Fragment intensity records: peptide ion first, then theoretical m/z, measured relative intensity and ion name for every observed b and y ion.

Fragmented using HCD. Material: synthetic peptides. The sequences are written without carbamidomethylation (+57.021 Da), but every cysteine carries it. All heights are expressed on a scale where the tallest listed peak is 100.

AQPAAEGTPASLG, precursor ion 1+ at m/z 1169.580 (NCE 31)
[
276.155:11 y3
297.156:5 b3
368.193:16 b4
439.230:21 b5
444.245:100 y5
545.293:17 y6
568.273:26 b6
602.314:7 y7
625.294:15 b7
726.342:52 b8
802.394:8 y9
894.432:7 b10
970.484:24 y11
1094.548:8 b12
]

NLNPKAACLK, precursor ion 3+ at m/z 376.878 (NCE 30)
[
147.113:29 y1
228.134:42 b2
260.197:20 y2
342.177:2 b3
345.702:2 y6^2
394.228:11 y7^2
420.228:20 y3
451.250:100 y8^2
491.265:25 y4
562.302:80 y5
690.397:5 y6
787.449:5 y7
]

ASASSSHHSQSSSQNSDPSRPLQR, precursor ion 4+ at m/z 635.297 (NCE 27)
[
159.076:25 b2
427.254:90 y7^2
490.713:5 b10^2
585.305:10 y10^2
637.640:10 y17^3
649.334:10 y11^2
683.327:10 y18^3
692.850:10 y12^2
712.337:10 y19^3
736.366:10 y13^2
741.348:35 y20^3
765.327:5 b8
770.359:85 y21^3
779.882:20 y14^2
788.690:10 b23^3
794.038:100 y22^3
823.048:25 y23^3
843.341:25 b17^2
887.427:10 y16^2
]

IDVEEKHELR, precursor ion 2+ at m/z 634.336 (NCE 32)
[
175.119:29 y1
229.118:49 b2
288.203:46 y2
328.187:15 b3
406.225:11 y6^2
417.246:18 y3
457.229:9 b4
470.746:14 y7^2
520.280:100 y8^2
554.305:68 y4
577.794:68 y9^2
586.272:6 b5
682.399:44 y5
811.442:45 y6
940.485:55 y7
980.468:9 b8
1039.553:25 y8
1093.552:7 b9
1154.580:16 y9
]

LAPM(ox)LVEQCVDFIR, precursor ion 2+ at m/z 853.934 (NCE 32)
[
175.119:14 y1
185.128:4 b2
282.181:2 b3
288.203:5 y2
435.271:26 y3
542.301:3 b5
550.298:16 y4
641.369:2 b6
649.367:9 y5
713.347:2 y11^2
761.873:83 y12^2
797.392:2 y13^2
809.397:26 y6
937.456:35 y7
1066.499:100 y8
1165.567:57 y9
1278.651:55 y10
1425.687:5 y11
1522.739:3 y12
]

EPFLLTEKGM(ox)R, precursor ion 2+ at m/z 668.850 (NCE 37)
[
175.119:32 y1
227.103:21 b2
369.184:9 y6^2
374.171:21 b3
379.176:24 y3
425.726:15 y7^2
482.268:9 y8^2
487.255:12 b4
507.271:38 y4
508.277:6 b9^2
555.802:6 y9^2
604.329:6 y10^2
636.313:29 y5
737.361:100 y6
850.445:71 y7
963.529:21 y8
1110.598:12 y9
]

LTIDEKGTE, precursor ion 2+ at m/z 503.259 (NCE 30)
[
148.060:26 y1
215.139:63 b2
396.193:11 y7^2
434.225:19 y4
446.717:3 y8^2
563.267:29 y5
678.294:79 y6
791.378:100 y7
858.457:3 b8
892.426:43 y8
]

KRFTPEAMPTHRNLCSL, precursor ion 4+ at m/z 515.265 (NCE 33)
[
110.071:24 imm. H
132.102:100 y1
216.640:3 b3^2
219.134:40 y2
267.163:6 b4^2
285.203:3 b2
315.690:10 b5^2
379.165:9 y3
380.211:13 b6^2
415.730:26 b7^2
450.229:9 y7^2
481.250:19 b8^2
484.922:1 b12^3
500.753:4 y8^2
522.937:9 b13^3
533.319:13 b4
549.280:33 y9^2
560.631:9 b14^3
613.975:13 b15^3
614.800:7 y10^2
642.986:6 b16^3
643.986:4 y16^3
648.830:3 b11^2
650.318:11 y11^2
714.840:4 y12^2
759.415:6 b6
762.393:4 y6
763.366:10 y13^2
783.902:3 b13^2
830.452:10 b7
840.444:3 b14^2
899.452:6 y7
961.492:9 b8
1000.499:1 y8
1097.552:6 y9
]

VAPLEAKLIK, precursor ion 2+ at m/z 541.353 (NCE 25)
[
147.113:2 y1
171.113:6 b2
456.300:100 y8^2
491.818:8 y9^2
572.413:1 y5
701.456:3 y6
814.540:2 y7
911.592:10 y8
]

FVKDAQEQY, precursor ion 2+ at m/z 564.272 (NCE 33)
[
182.081:100 y1
247.144:37 b2
310.140:21 y2
345.184:11 b6^2
375.239:6 b3
409.706:20 b7^2
490.266:19 b4
561.303:30 b5
689.362:55 b6
818.404:38 b7
881.400:53 y7
946.463:16 b8
]

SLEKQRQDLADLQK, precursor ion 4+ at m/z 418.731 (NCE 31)
[
147.113:10 y1
194.631:2 y3^2
201.123:35 b2
275.171:12 y2
287.663:2 y5^2
329.174:17 b8^3
330.166:4 b3
371.714:3 b6^2
388.255:18 y3
435.743:13 b7^2
458.261:1 b4
493.257:100 b8^2
503.282:44 y4
549.799:12 b9^2
574.320:16 y5
585.317:3 b10^2
607.828:3 y10^2
642.831:7 b11^2
985.506:1 b8
]

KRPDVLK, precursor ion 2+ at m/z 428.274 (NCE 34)
[
147.113:98 y1
249.145:13 b4^2
260.197:24 y2
285.203:15 b2
298.679:7 b5^2
359.265:9 y3
497.283:100 b4
571.345:9 y5
596.352:91 b5
709.436:65 b6
727.446:11 y6
]

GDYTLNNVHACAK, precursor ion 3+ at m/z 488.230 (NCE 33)
[
147.113:29 y1
173.056:36 b2
218.150:18 y2
293.642:13 y5^2
336.119:10 b3
343.176:9 y6^2
378.181:36 y3
400.198:19 y7^2
437.167:7 b4
449.218:71 y4
457.219:85 y8^2
513.761:86 y9^2
564.285:63 y10^2
586.277:100 y5
645.817:10 y11^2
685.345:26 y6
799.388:30 y7
913.431:48 y8
1026.515:10 y9
1127.563:2 y10
]